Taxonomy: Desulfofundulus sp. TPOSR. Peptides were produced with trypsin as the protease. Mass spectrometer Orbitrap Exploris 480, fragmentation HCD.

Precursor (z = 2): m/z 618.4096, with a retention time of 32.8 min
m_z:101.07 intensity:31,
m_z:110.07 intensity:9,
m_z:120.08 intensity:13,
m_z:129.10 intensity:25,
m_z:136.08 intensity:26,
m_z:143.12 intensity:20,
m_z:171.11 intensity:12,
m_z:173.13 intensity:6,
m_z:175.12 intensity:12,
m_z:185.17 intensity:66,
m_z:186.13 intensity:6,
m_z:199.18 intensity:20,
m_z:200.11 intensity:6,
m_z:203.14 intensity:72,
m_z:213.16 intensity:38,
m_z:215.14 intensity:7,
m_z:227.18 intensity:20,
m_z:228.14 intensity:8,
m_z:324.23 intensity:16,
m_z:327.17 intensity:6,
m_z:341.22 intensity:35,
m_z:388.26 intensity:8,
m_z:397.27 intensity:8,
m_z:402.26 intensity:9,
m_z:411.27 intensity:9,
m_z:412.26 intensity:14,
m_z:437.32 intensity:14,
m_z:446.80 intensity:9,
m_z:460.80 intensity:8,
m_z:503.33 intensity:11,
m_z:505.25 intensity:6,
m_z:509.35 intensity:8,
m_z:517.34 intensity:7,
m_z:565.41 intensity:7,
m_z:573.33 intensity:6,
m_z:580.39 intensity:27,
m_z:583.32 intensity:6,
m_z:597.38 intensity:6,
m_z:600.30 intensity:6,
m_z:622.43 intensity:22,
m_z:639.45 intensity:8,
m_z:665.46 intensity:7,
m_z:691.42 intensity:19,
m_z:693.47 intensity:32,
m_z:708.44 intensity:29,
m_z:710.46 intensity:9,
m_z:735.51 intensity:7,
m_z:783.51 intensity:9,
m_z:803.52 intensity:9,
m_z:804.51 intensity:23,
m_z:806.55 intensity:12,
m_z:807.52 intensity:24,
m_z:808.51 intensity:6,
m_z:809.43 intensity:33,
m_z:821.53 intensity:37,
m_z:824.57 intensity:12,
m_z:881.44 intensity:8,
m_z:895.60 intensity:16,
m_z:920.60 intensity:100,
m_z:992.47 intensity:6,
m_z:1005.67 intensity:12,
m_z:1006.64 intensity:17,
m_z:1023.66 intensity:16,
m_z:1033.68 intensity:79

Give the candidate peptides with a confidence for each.
IVQAGKPLLIIA
Conf.: 0.99

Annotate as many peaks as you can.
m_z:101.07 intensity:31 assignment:imm Q,
m_z:110.07 intensity:9 assignment:unassigned,
m_z:120.08 intensity:13 assignment:unassigned,
m_z:129.10 intensity:25 assignment:unassigned,
m_z:136.08 intensity:26 assignment:unassigned,
m_z:143.12 intensity:20 assignment:unassigned,
m_z:171.11 intensity:12 assignment:unassigned,
m_z:173.13 intensity:6 assignment:unassigned,
m_z:175.12 intensity:12 assignment:unassigned,
m_z:185.17 intensity:66 assignment:a(2),
m_z:186.13 intensity:6 assignment:int. GK,
m_z:199.18 intensity:20 assignment:int. LL-28,
m_z:200.11 intensity:6 assignment:int. QA,
m_z:203.14 intensity:72 assignment:y(2),
m_z:213.16 intensity:38 assignment:b(2),
m_z:215.14 intensity:7 assignment:unassigned,
m_z:227.18 intensity:20 assignment:int. LL,
m_z:228.14 intensity:8 assignment:int. VQ,
m_z:324.23 intensity:16 assignment:int. PLL,
m_z:327.17 intensity:6 assignment:unassigned,
m_z:341.22 intensity:35 assignment:b(3),
m_z:388.26 intensity:8 assignment:unassigned,
m_z:397.27 intensity:8 assignment:unassigned,
m_z:402.26 intensity:9 assignment:unassigned,
m_z:411.27 intensity:9 assignment:unassigned,
m_z:412.26 intensity:14 assignment:b(4),
m_z:437.32 intensity:14 assignment:int. PLLI,
m_z:446.80 intensity:9 assignment:unassigned,
m_z:460.80 intensity:8 assignment:b(9)^2,
m_z:503.33 intensity:11 assignment:unassigned,
m_z:505.25 intensity:6 assignment:unassigned,
m_z:509.35 intensity:8 assignment:unassigned,
m_z:517.34 intensity:7 assignment:b(10)^2,
m_z:565.41 intensity:7 assignment:unassigned,
m_z:573.33 intensity:6 assignment:unassigned,
m_z:580.39 intensity:27 assignment:unassigned,
m_z:583.32 intensity:6 assignment:unassigned,
m_z:597.38 intensity:6 assignment:b(6),
m_z:600.30 intensity:6 assignment:unassigned,
m_z:622.43 intensity:22 assignment:unassigned,
m_z:639.45 intensity:8 assignment:y(6),
m_z:665.46 intensity:7 assignment:unassigned,
m_z:691.42 intensity:19 assignment:unassigned,
m_z:693.47 intensity:32 assignment:unassigned,
m_z:708.44 intensity:29 assignment:unassigned,
m_z:710.46 intensity:9 assignment:unassigned,
m_z:735.51 intensity:7 assignment:unassigned,
m_z:783.51 intensity:9 assignment:unassigned,
m_z:803.52 intensity:9 assignment:unassigned,
m_z:804.51 intensity:23 assignment:unassigned,
m_z:806.55 intensity:12 assignment:unassigned,
m_z:807.52 intensity:24 assignment:b(8),
m_z:808.51 intensity:6 assignment:unassigned,
m_z:809.43 intensity:33 assignment:unassigned,
m_z:821.53 intensity:37 assignment:unassigned,
m_z:824.57 intensity:12 assignment:y(8),
m_z:881.44 intensity:8 assignment:unassigned,
m_z:895.60 intensity:16 assignment:y(9),
m_z:920.60 intensity:100 assignment:b(9),
m_z:992.47 intensity:6 assignment:unassigned,
m_z:1005.67 intensity:12 assignment:unassigned,
m_z:1006.64 intensity:17 assignment:y(10)-17,
m_z:1023.66 intensity:16 assignment:y(10),
m_z:1033.68 intensity:79 assignment:b(10)

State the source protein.
Chaperonin GroEL (groEL, A0A1M6E6S5, Desulfofundulus thermosubterraneus), residues 239 to 250.